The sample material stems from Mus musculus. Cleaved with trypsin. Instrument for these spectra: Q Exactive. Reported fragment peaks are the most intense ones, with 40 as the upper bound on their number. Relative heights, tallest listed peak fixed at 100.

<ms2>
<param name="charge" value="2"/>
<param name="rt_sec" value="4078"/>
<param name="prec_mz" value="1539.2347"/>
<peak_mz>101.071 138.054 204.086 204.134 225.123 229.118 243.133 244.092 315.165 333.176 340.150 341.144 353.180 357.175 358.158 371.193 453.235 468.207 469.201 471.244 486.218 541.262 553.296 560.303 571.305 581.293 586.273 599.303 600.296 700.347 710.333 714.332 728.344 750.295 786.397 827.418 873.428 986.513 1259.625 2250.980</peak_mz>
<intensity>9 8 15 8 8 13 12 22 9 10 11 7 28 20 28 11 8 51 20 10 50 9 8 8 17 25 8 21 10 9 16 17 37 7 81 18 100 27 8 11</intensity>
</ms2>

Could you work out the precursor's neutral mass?
(m/z − 1.00728) × 2 = 3076.455 Da.

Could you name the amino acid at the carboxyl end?
Lysine [K].

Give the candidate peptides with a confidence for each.
ELQDIEVPESYSGELEC(+57.02)IISPENIEGK
How sure: secure
Other candidates: none found

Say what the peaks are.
[(101.07, "imm. Q"), (204.13, "y2"), (225.12, "b2-H2O"), (229.12, "DI internal"), (243.13, "b2"), (244.09, "QD internal"), (315.17, "y3-H2O"), (333.18, "y3"), (340.15, "DIE-H2O internal"), (341.14, "PEN internal"), (353.18, "b3-H2O"), (357.18, "LQD internal"), (358.16, "DIE internal"), (371.19, "b3"), (468.21, "b4-H2O"), (486.22, "b4"), (560.30, "y5"), (571.31, "a5"), (581.29, "b5-H2O"), (599.30, "b5"), (700.35, "a6"), (710.33, "b6-H2O"), (728.34, "b6"), (786.40, "y7"), (827.42, "b7"), (873.43, "y8"), (986.51, "y9"), (1259.63, "y11")]

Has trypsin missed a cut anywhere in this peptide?
Missed sites: 0.